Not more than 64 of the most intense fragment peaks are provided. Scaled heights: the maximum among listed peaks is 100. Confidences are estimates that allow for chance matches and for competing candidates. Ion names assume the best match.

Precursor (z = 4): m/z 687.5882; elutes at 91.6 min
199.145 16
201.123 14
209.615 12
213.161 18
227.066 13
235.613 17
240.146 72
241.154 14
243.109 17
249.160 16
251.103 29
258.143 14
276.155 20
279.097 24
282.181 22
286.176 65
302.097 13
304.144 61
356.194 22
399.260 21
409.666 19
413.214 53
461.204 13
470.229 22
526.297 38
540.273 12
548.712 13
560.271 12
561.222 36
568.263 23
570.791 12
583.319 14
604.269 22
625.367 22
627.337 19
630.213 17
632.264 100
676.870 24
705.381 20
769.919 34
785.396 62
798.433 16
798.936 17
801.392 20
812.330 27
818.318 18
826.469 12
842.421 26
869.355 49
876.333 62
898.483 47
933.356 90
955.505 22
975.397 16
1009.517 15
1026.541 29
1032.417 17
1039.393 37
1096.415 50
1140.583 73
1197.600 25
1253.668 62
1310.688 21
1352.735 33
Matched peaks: 276.16 is y2, 413.21 is y3, 526.30 is y4, 625.37 is y5, 785.40 is y6, 898.48 is y7, 1026.54 is y8, 1140.58 is y9, 570.79 is y9++, 1253.67 is y10, 627.34 is y10++, 1352.74 is y11, 676.87 is y11++, 769.92 is y13++, 826.47 is y14++, 304.14 is b2, 561.22 is b4, 632.26 is b5, 409.67 is b6++, 933.36 is b7, 1096.42 is b8, 548.71 is b8++, 258.14 is y2-H2O, 1009.52 is y8-NH3, 240.15 is b2-CH4SO, 568.26 is b5-CH4SO, 869.36 is b7-CH4SO, 1032.42 is b8-CH4SO, 604.27 is a5, 199.15 is internal VV, 201.12 is internal LS, 213.16 is internal VL, 243.11 is internal NQ, 251.10 is internal DY-CO, 279.10 is internal DY, 286.18 is internal SVV, 302.10 is internal E(+57.02)D, 356.19 is internal LNQ, 399.26 is internal LSVV
Call: RM(+15.99)PC(+57.02)AE(+57.02)DYLSVVLNQLC(+57.02)VLHEK
Reliability: very likely, 85%
Other candidates: something else, long shot, 15%
Formula: C117H191N33O37S3
Matched intensity: 73%
Backbone bonds with an ion: 17 of 21
Protein: Albumin (ALB, P02768)
Precursor neutral mass: 2746.324 Da
Order not fixed by the main ion series: R1-M2, P3-C4, S10-V11, E21-K22

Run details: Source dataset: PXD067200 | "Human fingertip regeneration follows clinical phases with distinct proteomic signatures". The origin of the sample is Homo sapiens. Sample details: material: wound fluid; clinical group: fingertip amputation wound; treatment: silicone finger cap. The proteins underwent trypsin digestion. MS/MS acquired on Q Exactive HF.